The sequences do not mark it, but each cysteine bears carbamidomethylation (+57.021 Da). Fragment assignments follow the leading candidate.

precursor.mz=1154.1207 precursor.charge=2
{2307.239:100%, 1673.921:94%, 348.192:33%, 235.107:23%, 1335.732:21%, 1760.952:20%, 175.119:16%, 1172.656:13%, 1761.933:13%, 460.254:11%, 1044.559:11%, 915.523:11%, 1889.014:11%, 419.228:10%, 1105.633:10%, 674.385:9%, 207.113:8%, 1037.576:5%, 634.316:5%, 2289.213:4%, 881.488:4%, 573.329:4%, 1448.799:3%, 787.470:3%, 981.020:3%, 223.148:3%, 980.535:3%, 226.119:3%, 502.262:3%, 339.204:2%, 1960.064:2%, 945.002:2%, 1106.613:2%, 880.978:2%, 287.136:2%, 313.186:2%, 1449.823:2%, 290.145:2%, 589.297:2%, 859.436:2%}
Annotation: 175.119 y1 | 207.113 a2 | 226.119 internal PQ | 235.107 b2 | 287.136 internal AQS | 290.145 y2 | 313.186 internal LAQ | 339.204 internal PQL | 348.192 b3 | 419.228 b4 | 460.254 y4 | 502.262 internal PQLY | 573.329 y5 | 634.316 b6 | 674.385 y6 | 787.470 y7 | 859.436 b8 | 880.978 y15²⁺ | 915.523 y8 | 945.002 y16²⁺ | 980.535 y17²⁺ | 1044.559 y9 | 1172.656 y10 | 1335.732 y11 | 1448.799 y12 | 1673.921 y14 | 1760.952 y15 | 1889.014 y16 | 1960.064 y17 | 2307.239 p
Interpretation: AYLAQSPQLYKEQLTLGLDR
Match probability: 99%
Modifications: none; Monoisotopic mass: 2306.2270 Da; Share of listed intensity explained: 90%; Cleavages seen: 16 of 19; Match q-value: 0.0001; Organism: Nitrososphaera viennensis; Neutral mass: 2306.227 Da; Stretches of unproven order: A1-Y2, P7-Q8, G17-L18

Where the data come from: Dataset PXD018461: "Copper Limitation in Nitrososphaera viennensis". Sample: Nitrososphaera viennensis EN76. Sample conditions: strain: EN76; material: cells; treatment: copper limitation (TETA chelator); time: 13 days; extract: TRIzol protein extract. Proteolysis: trypsin. Instrument: Q Exactive Plus. Fragment peaks have been charge-reduced to 1+ wherever their charge could be determined.